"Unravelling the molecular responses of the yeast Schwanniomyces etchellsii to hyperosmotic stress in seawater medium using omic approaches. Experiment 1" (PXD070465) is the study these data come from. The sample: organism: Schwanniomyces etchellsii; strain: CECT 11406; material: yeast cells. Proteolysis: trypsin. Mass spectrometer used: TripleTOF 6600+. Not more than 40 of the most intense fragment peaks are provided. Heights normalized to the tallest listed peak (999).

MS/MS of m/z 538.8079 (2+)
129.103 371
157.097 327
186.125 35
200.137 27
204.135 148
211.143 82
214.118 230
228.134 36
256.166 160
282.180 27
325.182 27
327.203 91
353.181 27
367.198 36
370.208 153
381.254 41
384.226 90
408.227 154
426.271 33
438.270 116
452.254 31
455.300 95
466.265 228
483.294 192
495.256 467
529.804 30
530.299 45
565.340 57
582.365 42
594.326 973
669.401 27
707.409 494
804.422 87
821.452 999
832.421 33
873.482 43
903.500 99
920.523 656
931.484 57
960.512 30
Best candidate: GVVNIVSGFGK - near certain, 99%
Formula: C49H81N13O14; Monoisotopic mass: 1075.6026 Da; Share of listed intensity explained: 92%; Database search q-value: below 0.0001; Residues the ladder does not order: G1-V2, G8-F9, G10-K11
Explained peaks: 129.103 = a2; 157.097 = b2; 186.125 = y2-18; 204.135 = y2; 214.118 = VN internal; 228.134 = NI internal; 256.166 = b3; 327.203 = VNI internal; 353.181 = b4-17; 370.208 = b4; 408.227 = y4; 426.271 = VVNI internal; 452.254 = y9-17^2+; 455.300 = a5; 466.265 = b5-17; 483.294 = b5; 495.256 = y5; 529.804 = precursor-18^2+; 530.299 = precursor-17^2+; 565.340 = b6-17; 582.365 = b6; 594.326 = y6; 669.401 = b7; 707.409 = y7; 804.422 = y8-17; 821.452 = y8; 873.482 = b9; 903.500 = y9-17; 920.523 = y9